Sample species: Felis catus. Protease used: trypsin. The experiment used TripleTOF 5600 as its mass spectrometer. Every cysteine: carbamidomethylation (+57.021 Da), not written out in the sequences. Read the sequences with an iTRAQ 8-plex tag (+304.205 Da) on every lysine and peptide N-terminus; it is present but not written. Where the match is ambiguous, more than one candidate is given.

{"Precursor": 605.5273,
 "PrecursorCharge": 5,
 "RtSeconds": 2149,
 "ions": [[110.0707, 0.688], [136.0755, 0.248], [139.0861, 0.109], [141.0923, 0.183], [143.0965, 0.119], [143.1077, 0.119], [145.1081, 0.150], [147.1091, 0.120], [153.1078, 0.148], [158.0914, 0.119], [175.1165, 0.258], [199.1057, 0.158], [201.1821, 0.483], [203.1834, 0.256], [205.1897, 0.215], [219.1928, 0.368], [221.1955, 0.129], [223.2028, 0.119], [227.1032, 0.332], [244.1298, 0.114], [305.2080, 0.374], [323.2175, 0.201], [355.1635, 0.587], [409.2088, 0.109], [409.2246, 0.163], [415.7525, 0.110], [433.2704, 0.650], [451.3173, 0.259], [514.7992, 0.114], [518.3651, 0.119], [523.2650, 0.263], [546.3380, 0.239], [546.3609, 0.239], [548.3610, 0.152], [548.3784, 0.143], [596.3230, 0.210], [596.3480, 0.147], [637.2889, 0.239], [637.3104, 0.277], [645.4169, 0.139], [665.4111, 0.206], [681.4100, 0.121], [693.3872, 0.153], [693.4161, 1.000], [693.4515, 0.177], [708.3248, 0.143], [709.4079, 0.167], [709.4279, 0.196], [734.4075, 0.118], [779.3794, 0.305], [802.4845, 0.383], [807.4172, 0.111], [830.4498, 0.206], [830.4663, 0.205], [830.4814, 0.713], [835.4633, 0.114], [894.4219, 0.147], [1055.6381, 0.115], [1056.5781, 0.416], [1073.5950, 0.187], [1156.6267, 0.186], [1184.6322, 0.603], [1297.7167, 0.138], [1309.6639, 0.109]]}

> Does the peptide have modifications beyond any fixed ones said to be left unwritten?
No reportable modification.

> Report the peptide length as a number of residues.
21 amino acid residues.

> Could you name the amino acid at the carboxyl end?
The residue is arginine (R).

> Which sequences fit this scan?
  QLFHPEQLITGKEDAANNYAR - confident

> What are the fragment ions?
{"Imm-H": 110.0707, "Imm-Y": 136.0755, "y1-NH3": 158.0914, "y1": 175.1165, "internal-PE-CO": 199.1057, "internal-PE": 227.1032, "internal-PEQ": 355.1635, "y3": 409.2246, "b4++": 415.7525, "b1": 433.2704, "a2": 518.3651, "y4": 523.2650, "b2": 546.3609, "y5": 637.3104, "b3": 693.4161, "y7": 779.3794, "a4": 802.4845, "y12++": 807.4172, "b4": 830.4814, "y8": 894.4219, "b6": 1056.5781, "b7": 1184.6322, "b8": 1297.7167}

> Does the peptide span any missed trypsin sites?
Uncut after K12; total 1.

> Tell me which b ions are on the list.
b1, b2, b3, b4, b6, b7 and b8.

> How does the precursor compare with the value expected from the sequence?
Referenced to the computed m/z of 605.5290, the error is -2.8 ppm.

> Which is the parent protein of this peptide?
Tubulin alpha 1c (A0ABI7ZID2), residues 191 to 211 (other genes whose proteins hold it: 7).